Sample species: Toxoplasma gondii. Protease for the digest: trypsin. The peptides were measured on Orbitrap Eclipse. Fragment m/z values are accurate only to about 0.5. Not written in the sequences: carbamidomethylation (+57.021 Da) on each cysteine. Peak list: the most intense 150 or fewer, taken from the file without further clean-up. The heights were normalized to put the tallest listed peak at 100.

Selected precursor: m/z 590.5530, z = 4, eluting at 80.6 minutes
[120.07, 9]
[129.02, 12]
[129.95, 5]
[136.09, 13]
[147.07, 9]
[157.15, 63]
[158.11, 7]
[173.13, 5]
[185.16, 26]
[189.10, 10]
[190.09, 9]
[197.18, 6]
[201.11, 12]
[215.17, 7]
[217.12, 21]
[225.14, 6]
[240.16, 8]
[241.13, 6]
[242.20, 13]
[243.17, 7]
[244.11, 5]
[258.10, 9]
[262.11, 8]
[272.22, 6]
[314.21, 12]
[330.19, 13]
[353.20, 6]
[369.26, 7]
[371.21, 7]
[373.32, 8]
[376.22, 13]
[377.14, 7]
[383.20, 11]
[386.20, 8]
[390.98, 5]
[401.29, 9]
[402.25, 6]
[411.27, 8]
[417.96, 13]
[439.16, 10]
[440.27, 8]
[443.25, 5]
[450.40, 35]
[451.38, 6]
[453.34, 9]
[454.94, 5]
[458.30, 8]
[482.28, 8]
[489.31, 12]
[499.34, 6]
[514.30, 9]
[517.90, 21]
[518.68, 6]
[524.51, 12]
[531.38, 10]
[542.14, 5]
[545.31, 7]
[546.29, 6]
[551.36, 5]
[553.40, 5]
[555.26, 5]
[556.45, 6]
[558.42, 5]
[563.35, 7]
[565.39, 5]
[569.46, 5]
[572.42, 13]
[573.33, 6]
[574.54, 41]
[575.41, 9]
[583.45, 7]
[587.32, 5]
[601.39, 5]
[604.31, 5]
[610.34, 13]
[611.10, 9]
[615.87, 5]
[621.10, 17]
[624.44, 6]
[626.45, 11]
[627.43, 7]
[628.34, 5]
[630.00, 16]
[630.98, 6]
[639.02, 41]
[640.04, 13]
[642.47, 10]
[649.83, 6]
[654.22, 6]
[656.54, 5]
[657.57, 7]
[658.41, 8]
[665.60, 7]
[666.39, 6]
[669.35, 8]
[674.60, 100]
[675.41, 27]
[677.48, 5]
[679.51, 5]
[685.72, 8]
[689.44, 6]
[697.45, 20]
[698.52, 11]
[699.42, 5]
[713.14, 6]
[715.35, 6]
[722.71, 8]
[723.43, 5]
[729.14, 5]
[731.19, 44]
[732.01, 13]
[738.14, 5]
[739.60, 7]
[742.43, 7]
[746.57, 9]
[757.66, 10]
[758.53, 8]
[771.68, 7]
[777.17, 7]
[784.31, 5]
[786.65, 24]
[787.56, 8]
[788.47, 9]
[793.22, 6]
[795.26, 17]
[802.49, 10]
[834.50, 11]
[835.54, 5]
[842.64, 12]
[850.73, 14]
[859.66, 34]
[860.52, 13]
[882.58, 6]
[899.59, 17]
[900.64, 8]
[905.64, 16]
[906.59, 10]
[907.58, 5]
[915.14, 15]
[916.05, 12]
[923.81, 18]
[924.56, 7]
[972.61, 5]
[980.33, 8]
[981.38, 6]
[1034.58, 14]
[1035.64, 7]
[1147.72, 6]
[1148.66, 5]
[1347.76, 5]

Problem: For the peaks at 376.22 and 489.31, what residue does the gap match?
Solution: Gap 113.09: leucine or isoleucine (L/I), residue mass 113.08.

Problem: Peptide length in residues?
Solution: It contains 21 residues.

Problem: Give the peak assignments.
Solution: 147.07 = y1 | 157.15 = a2 | 185.16 = b2 | 262.11 = y2 | 272.22 = b3 | 376.22 = y3 | 401.29 = b4 | 417.96 = y7++ | 453.34 = y8++ | 489.31 = y4 | 514.30 = b5 | 517.90 = y9++ | 574.54 = y10++ | 626.45 = y5 | 630.00 = y11-H2O++ | 639.02 = y11++ | 642.47 = b6 | 674.60 = y12++ | 697.45 = y6 | 698.52 = y6 isotope | 731.19 = y13++ | 795.26 = y14++ | 834.50 = y7 | 835.54 = y7 isotope | 859.66 = y15++ | 899.59 = b8 | 900.64 = b8 isotope | 905.64 = y8 | 906.59 = y8 isotope | 923.81 = y16++ | 980.33 = y17++ | 1034.58 = y9 | 1147.72 = y10 | 1148.66 = y10 isotope | 1347.76 = y12

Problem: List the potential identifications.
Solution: ALSELQEQLAELEAHAHINDK, probability 99%